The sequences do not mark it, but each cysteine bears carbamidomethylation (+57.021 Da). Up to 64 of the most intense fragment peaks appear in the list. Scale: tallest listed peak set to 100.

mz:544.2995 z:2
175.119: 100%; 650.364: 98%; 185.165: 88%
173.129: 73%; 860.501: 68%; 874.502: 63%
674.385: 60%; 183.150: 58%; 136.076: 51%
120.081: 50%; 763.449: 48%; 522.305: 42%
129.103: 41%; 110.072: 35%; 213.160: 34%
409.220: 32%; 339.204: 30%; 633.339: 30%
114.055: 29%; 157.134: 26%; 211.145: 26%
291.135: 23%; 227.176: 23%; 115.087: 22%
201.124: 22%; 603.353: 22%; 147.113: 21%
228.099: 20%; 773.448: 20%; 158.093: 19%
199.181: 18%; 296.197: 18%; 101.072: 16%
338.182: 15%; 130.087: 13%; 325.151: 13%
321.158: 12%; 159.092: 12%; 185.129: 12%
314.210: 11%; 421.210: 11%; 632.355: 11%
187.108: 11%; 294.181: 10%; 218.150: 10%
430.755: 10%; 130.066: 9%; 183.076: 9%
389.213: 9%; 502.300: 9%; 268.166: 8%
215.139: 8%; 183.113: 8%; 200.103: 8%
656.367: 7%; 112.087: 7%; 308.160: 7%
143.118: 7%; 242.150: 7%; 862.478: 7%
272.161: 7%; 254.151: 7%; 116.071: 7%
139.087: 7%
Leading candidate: [Acetyl]-ANPLQLAYR - 0.99
Elemental formula: C49H78N14O14
Monoisotopic mass: 1086.5822 Da
Precursor error: +2.1 ppm
Bonds covered: 8 of 8
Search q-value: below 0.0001
Protein match: Eukaryotic translation initiation factor 2A (NCU06099, Q7S5I8)
Measured neutral mass: 1086.584 Da
Order not fixed by the main ion series: none
Identified fragments: immonium Q = 101.072 | immonium R-NH3 = 112.087 | b1 = 114.055 | immonium Y = 136.076 | y1-NH3 = 158.093 | y1 = 175.119 | a2 = 200.103 | b2 = 228.099 | y2-NH3 = 321.158 | b3 = 325.151 | y2 = 338.182 | internal PLQ = 339.204 | y3 = 409.220 | b4-NH3 = 421.210 | y7^2 = 430.755 | y4 = 522.305 | y5-NH3 = 633.339 | y5 = 650.364 | y6 = 763.449 | y7 = 860.501

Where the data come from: Origin (species): Neurospora crassa. Recorded for this sample: strain: FGSC 2489; genotype: wild type; medium: Vogel's salts, pre-grown on 2% sucrose; treatment: cellobiose; dose: 0.5%; time: 2 minute. Digestion enzyme: trypsin. Instrument = Q Exactive.